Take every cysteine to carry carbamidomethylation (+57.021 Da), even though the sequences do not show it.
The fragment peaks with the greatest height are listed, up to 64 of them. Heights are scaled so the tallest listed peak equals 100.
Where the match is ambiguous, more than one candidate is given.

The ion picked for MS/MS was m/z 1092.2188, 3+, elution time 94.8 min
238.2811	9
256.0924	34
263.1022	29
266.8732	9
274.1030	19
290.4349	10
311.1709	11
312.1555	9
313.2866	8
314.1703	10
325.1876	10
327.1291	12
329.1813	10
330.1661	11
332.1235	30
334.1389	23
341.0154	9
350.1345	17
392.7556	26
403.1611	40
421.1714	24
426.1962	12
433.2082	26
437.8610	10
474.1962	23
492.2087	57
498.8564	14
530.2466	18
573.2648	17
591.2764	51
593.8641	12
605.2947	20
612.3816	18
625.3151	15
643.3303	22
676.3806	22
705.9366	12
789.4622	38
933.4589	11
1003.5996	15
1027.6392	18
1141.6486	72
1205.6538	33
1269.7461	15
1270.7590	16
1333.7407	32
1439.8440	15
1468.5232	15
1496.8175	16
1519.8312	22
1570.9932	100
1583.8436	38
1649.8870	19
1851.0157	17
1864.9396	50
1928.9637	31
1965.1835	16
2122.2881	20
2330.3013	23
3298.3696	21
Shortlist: {"VAFDSAIAELDTLSEESYKDSTIIM[Oxidation]QLLR": 0.90}
Mods: oxidation on M25; Molecular formula: C143H232N34O51S; Mass error: +0.6 ppm; Matched intensity: 45%; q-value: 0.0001; Protein: 14-3-3 epsilon 2 (Q95W36); Location: 197-225; Observed mass: 3273.635 Da; Residues whose order the peaks leave open: V1-D4, S5-A6, I7-L13, S14-E16, D20-S21, T22-I23, M25-R29
Fragment assignments: y5 (676.3806) | y6 (789.4622) | y8 (1003.5996) | y10 (1205.6538) | y11 (1333.7407) | y12 (1496.8175) | y13 (1583.8436) | y16 (1928.9637) | b4 (433.2082) | b6 (591.2764) | y5-CH4SO (612.3816) | y10-CH4SO (1141.6486) | y11-CH4SO (1269.7461) | b6-H2O (573.2648) | DSA-H2O internal (256.0924) | DSA internal (274.1030) | LDT-H2O internal (312.1555) | IAE internal (314.1703) | LDT internal (330.1661) | FDS-H2O internal (332.1235) | AFD internal (334.1389) | FDS internal (350.1345) | AFDS internal (421.1714) | y11-CH4SO+i (1270.7590)

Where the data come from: The sample derives from Schistosoma mansoni. Recorded for this sample: material: esophageal fragment; time: adult, 45 days after mouse infection. Proteins were subjected to digestion with trypsin.